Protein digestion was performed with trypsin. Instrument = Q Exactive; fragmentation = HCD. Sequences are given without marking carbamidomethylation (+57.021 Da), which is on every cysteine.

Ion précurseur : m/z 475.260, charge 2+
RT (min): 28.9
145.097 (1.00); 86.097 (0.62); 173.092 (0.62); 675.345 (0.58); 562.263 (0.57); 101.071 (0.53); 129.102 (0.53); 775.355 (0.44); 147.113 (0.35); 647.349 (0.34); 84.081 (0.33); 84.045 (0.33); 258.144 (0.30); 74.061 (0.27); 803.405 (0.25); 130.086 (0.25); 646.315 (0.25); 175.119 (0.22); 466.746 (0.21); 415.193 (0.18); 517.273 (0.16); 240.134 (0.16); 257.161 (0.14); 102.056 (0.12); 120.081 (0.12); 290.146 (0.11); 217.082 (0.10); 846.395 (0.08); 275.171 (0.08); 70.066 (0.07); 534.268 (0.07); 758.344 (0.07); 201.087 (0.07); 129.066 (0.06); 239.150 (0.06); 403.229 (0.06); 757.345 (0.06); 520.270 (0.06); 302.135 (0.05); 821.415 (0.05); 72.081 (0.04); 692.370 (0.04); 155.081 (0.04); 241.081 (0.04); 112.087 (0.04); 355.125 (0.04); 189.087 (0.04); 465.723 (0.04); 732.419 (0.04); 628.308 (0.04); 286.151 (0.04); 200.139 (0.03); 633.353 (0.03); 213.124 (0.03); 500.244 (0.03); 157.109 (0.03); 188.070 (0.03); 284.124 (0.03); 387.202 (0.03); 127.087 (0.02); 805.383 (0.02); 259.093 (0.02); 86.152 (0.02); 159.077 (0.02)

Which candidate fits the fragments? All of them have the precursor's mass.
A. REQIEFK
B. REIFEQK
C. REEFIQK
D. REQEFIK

C = REEFIQK.

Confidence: 99%
Assignments: 84.045: Imm-E-H2O, 84.081: Imm-K-NH3, 86.097: Imm-L/I, 101.071: Imm-Q, 102.056: Imm-E, 112.087: Imm-R-NH3, 120.081: Imm-F, 129.102: y1-H2O, 130.086: y1-NH3, 147.113: y1, 257.161: y2-H2O, 258.144: y2-NH3, 275.171: y2, 286.151: b2, 387.202: a3, 415.193: b3, 466.746: precursor-NH3²⁺, 534.268: a4, 562.263: b4, 647.349: a5, 675.345: b5, 803.405: b6